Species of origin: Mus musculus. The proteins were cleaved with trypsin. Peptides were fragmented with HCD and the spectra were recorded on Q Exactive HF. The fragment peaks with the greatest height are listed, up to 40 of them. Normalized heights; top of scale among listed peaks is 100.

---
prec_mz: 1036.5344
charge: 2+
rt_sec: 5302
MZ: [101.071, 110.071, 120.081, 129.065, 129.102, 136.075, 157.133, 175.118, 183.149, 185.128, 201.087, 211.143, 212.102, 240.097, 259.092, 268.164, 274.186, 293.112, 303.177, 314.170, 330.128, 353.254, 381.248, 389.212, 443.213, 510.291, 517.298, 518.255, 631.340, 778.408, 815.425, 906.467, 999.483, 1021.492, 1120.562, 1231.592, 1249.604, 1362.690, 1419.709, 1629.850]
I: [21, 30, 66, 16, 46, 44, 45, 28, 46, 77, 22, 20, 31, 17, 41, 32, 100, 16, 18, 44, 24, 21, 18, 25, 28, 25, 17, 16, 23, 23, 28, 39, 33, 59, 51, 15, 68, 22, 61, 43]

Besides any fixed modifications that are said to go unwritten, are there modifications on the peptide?
No modifications to list.

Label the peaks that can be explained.
274.186 is y2; 185.128 is b2; 1249.604 is y10; 120.081 is imm F; 1419.709 is y12; 1021.492 is y8; 1120.562 is y9; 183.149 is internal PL-28; 157.133 is a2; 314.170 is b3; 1629.850 is y14; 259.092 is internal EE; 906.467 is y7; 268.164 is internal PLG; 175.118 is y1; 815.425 is y14^2+; 443.213 is b4; 389.212 is y3; 510.291 is internal PLGLE; 330.128 is internal AEE; 778.408 is y6; 631.340 is y5; 201.087 is internal AE; 1362.690 is y11; 101.071 is imm Q; 211.143 is internal PL; 381.248 is internal PLGL; 518.255 is y4; 1231.592 is y10-18

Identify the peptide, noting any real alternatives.
- LAEEPLGLEVDQFLEDVR	confident

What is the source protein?
Ribosome biogenesis protein NOP53 (Nop53, Q8BK35), residues 51 to 68.

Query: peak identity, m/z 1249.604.
The signal at m/z 1249.604 corresponds to y10, namely the last 10 residues (EVDQFLEDVR), charge 1+.